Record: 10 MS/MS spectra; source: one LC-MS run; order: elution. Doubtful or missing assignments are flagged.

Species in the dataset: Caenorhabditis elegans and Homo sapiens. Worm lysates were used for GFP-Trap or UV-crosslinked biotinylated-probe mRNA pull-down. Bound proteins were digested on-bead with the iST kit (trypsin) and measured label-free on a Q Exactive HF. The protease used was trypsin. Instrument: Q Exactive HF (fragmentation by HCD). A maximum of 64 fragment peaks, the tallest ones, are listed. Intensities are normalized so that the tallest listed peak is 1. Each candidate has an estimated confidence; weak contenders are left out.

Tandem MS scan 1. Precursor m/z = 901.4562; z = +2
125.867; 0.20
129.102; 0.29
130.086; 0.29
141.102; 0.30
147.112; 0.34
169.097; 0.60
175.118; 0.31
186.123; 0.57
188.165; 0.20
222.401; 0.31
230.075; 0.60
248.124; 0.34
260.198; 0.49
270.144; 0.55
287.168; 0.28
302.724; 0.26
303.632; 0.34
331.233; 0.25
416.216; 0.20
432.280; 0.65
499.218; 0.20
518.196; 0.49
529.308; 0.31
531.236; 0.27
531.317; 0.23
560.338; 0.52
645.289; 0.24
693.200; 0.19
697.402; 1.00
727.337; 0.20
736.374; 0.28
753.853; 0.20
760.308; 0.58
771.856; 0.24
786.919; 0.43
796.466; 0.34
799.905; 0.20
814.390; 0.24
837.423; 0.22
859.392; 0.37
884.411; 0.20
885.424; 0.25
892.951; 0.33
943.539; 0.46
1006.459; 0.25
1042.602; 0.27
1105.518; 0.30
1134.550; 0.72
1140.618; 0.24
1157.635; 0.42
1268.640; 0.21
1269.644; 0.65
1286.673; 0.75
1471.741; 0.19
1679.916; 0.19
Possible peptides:
- NDTK(+57.02)EDVFVHQTAIK: likely, 75%
Interpreted peaks: 129.102 y1-H2O, 130.086 y1-NH3, 147.112 y1, 230.075 b2, 260.198 y2, 331.233 y3, 416.216 int. TK(+57.02)E, 432.280 y4, 499.218 b4-NH3, 531.236 int. DTK(+57.02)E, 560.338 y5, 645.289 b5, 697.402 y6, 727.337 b12-H2O 2+, 760.308 b6, 771.856 b13 2+, 786.919 y13 2+, 796.466 y7, 859.392 b7, 892.951 precursor-NH3 2+, 943.539 y8, 1006.459 b8, 1042.602 y9, 1105.518 b9, 1140.618 y10-NH3, 1157.635 y10, 1268.640 y11-H2O, 1269.644 y11-NH3, 1286.673 y11

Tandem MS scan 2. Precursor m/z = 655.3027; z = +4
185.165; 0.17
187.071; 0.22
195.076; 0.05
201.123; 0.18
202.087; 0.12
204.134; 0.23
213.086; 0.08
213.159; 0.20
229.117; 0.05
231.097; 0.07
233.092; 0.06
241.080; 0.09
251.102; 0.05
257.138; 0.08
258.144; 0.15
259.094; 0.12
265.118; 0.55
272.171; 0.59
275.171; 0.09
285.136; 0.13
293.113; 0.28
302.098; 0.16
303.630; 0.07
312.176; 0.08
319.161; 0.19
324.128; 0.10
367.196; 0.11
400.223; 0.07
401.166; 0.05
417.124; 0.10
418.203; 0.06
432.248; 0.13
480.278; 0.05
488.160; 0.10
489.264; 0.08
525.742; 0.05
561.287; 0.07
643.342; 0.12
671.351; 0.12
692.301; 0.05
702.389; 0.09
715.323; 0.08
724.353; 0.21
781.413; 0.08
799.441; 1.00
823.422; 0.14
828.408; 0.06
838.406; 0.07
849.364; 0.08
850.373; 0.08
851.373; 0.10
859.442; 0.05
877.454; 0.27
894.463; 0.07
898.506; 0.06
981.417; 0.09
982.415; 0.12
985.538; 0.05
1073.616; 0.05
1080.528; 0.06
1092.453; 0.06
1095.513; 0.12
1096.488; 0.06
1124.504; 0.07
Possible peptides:
- YEEELDLHDEEETSVPGRPGSTK with an M+1 precursor: very likely, 90%
Interpreted peaks: 265.118 a2, 293.113 b2, 400.223 y8 2+, 489.264 y5, 702.389 y7, 799.441 y8, 898.506 y9, 985.538 y10

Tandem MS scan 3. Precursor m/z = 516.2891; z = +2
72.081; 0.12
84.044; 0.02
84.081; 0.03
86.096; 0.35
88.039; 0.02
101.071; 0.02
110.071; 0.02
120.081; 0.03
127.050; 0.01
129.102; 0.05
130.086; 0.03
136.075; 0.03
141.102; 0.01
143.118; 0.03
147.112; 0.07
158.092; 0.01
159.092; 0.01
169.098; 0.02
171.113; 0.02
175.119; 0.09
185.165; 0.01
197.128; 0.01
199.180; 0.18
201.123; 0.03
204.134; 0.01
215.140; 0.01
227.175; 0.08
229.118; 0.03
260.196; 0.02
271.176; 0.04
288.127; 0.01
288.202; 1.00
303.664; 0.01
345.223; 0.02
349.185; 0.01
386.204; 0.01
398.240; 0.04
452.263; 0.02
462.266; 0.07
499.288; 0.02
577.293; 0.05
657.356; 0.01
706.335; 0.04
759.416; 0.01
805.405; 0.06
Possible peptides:
- LIVEN(+0.98)LSSR: near certain, 99%
Interpreted peaks: 72.081 immonium V, 84.044 immonium E-H2O, 86.096 immonium L/I, 158.092 y1-NH3, 175.119 y1, 199.180 a2, 227.175 b2, 349.185 y3, 462.266 y4, 577.293 y5, 706.335 y6, 805.405 y7

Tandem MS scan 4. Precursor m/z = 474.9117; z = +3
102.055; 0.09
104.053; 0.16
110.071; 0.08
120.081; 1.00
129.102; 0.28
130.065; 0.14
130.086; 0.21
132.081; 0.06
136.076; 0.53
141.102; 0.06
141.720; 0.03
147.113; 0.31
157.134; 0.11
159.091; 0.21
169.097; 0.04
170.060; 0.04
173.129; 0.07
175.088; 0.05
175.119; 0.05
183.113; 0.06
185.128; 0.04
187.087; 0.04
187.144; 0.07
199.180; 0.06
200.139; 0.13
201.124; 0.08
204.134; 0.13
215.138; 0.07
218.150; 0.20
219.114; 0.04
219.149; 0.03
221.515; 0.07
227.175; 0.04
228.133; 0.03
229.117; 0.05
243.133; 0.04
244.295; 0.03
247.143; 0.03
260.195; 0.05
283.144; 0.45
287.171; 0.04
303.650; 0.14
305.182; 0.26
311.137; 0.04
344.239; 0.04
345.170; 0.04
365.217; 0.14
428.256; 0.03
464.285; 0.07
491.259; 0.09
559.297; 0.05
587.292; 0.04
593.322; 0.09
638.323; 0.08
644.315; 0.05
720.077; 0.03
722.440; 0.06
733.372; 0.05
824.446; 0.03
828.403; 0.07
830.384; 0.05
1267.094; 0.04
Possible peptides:
- MGRLEGWEVFAK: near certain, 99%
Interpreted peaks: 102.055 immonium E, 104.053 immonium M, 120.081 immonium F, 129.102 y1-H2O, 130.086 y1-NH3, 147.113 y1, 159.091 immonium W, 183.113 y3 2+, 200.139 y2-H2O, 201.124 y2-NH3, 218.150 y2, 345.170 b3, 365.217 y3, 464.285 y4, 559.297 a5, 587.292 b5, 593.322 y5, 644.315 b6, 830.384 b7

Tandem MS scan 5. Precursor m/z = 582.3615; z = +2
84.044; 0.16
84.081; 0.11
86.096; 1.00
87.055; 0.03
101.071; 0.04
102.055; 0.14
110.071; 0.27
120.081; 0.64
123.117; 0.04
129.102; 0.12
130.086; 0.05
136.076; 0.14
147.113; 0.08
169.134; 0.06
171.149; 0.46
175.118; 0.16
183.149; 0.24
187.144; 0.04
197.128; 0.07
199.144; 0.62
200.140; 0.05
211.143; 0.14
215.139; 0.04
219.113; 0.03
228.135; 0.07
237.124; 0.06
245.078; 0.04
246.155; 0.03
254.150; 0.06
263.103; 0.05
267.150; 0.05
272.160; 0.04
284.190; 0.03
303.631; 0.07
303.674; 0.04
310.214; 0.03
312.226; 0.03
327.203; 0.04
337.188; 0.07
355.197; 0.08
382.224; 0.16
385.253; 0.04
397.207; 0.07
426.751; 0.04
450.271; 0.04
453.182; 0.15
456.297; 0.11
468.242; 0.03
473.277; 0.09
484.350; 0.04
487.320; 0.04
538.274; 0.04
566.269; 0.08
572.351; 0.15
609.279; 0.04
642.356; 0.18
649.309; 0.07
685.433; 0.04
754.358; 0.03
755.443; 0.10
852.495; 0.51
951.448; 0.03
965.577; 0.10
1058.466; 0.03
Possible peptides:
- VVLPIE(+57.02)APIR: very likely, 90%
Interpreted peaks: 86.096 immonium L/I, 171.149 a2, 175.118 y1, 183.149 int. LP-CO, 199.144 b2, 211.143 int. LP, 310.214 int. VLP, 312.226 b3, 385.253 y3, 397.207 int. PIE(+57.02), 426.751 y7 2+, 456.297 y4, 468.242 int. PIE(+57.02)A, 642.356 y5, 755.443 y6, 852.495 y7, 965.577 y8

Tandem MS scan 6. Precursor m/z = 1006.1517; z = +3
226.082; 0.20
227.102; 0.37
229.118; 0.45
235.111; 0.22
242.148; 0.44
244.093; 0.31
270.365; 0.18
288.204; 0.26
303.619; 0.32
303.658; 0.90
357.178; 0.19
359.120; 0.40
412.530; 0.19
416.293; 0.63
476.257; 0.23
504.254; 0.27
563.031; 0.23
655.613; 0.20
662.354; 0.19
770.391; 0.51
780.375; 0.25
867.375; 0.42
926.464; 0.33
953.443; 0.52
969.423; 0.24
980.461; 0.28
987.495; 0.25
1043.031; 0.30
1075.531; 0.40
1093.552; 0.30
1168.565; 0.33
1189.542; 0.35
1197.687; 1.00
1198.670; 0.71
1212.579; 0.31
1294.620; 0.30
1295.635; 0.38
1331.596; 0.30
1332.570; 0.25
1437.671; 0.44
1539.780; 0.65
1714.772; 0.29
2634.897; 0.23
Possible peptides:
- VEESGEHVILGTGELYLDC(+57.02)VM(+15.99)HDLRK with an M+1 precursor: very likely, 90%
Interpreted peaks: 229.118 b2, 416.293 y3, 867.375 b8, 953.443 y16-NH3 2+, 980.461 b9, 1075.531 b10-H2O, 1093.552 b10, 1189.542 y9, 1437.671 b14

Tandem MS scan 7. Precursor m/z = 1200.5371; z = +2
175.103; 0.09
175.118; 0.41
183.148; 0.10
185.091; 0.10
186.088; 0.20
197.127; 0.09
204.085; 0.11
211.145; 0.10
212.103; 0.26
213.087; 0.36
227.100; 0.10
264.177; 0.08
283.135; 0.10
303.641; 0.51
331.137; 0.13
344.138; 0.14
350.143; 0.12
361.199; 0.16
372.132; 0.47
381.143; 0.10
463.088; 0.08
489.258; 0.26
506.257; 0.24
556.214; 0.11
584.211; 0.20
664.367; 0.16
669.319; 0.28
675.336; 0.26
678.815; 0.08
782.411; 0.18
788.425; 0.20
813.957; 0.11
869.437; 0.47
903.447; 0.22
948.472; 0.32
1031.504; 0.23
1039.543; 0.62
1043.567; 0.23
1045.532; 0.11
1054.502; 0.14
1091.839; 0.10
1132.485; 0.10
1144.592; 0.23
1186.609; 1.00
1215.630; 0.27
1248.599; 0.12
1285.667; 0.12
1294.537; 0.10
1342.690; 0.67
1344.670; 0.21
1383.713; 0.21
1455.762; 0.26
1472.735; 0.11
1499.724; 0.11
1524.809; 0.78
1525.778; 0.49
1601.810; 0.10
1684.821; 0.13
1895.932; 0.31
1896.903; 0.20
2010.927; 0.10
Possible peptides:
- N(+0.98)C(+57.02)FRMTDQEAIQDLWQWR with an M+2 precursor: likely, 80%
- NC(+57.02)FRMTDQEAIQDLWQWR with an M+3 precursor: long shot, 5%
Interpreted peaks (best match): 175.118 y1, 361.199 y2, 489.258 y3, 675.336 y4, 788.425 y5, 903.447 y6, 1031.504 y7, 1144.592 y8, 1215.630 y9, 1344.670 y10, 1472.735 y11

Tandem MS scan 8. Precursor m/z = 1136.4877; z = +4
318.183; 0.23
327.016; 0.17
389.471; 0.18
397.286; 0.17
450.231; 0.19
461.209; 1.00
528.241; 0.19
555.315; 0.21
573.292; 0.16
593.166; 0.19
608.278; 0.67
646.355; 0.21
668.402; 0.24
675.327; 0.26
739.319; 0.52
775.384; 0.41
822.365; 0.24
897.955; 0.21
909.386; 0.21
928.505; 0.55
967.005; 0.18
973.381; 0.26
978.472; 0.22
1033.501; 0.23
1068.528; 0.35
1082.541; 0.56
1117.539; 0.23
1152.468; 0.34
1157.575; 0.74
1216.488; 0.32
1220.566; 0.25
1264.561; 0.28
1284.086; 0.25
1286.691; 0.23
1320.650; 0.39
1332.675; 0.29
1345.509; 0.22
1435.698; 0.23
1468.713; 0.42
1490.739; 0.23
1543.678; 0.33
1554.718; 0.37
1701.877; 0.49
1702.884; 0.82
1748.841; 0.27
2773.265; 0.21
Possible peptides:
- AREGVMEFLLANHPLDC(+57.02)PIC(+57.02)DQGGEC(+57.02)DLQDQSM(+15.99)MFGNDR with an M+1 precursor: toss-up, 45%
- AREGVMEFLLANHPLDC(+57.02)PIC(+57.02)DQGGEC(+57.02)DLQ(+0.98)DQSM(+15.99)MFGNDR: long shot, 35%
- AREGVMEFLLAN(+0.98)HPLDC(+57.02)PIC(+57.02)DQGGEC(+57.02)DLQDQSM(+15.99)MFGNDR: long shot, 5%
Interpreted peaks (best match): 461.209 y4, 608.278 y5, 739.319 y6, 775.384 b20 3+, 909.386 y8-CH4SO, 973.381 y8, 1033.501 b9, 1082.541 b19 2+, 1152.468 y10-CH4SO, 1216.488 y10, 1284.086 b22 2+, 1468.713 b13

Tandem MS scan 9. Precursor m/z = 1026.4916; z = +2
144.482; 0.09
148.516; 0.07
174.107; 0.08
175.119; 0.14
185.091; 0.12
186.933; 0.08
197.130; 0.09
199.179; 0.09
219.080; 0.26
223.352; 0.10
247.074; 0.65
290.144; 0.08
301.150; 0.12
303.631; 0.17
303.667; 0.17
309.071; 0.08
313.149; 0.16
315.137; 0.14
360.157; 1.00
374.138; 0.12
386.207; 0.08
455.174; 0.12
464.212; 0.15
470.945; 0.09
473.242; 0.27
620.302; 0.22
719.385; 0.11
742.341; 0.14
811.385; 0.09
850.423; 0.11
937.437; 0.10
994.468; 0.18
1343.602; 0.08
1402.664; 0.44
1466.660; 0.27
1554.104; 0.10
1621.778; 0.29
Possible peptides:
- DMIILPEM(+15.99)VGSMVGVYN(-17.03)GK: likely, 70%
Interpreted peaks: 219.080 a2, 247.074 b2, 301.150 y3, 360.157 b3, 374.138 int. PEM(+15.99), 464.212 y4, 473.242 b4, 620.302 y6, 937.437 y9, 994.468 y10, 1402.664 y14-CH4SO, 1466.660 y14

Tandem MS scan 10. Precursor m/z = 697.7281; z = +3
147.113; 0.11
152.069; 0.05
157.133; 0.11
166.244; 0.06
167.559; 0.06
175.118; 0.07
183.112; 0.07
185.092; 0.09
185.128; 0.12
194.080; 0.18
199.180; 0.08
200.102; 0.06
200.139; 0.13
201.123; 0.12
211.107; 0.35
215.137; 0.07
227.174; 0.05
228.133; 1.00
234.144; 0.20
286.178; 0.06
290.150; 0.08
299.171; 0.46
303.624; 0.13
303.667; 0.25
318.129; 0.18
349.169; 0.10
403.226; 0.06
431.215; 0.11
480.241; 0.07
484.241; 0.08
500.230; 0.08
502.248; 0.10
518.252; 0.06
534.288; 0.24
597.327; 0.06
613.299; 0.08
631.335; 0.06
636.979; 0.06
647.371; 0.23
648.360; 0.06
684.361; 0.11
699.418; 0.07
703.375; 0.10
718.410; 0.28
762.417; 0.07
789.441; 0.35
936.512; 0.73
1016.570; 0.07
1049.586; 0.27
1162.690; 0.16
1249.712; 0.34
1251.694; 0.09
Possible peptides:
- VQALTTDISLIFAALK(+57.02)DSK: likely, 75%
Interpreted peaks: 147.113 y1, 157.133 int. AL-CO, 183.112 int. IS-H2O, 185.128 int. AL, 199.180 int. LI-CO, 200.102 int. QA, 200.139 a2, 201.123 int. IS, 211.107 b2-NH3, 215.137 int. LT, 227.174 int. LI, 228.133 b2, 234.144 y2, 286.178 int. ALT, 290.150 int. FAA, 299.171 b3, 318.129 int. TTD, 349.169 y3, 431.215 int. LTTD, 534.288 y4, 597.327 b6-NH3, 647.371 y5, 718.410 y6, 789.441 y7, 936.512 y8, 1049.586 y9, 1162.690 y10, 1249.712 y11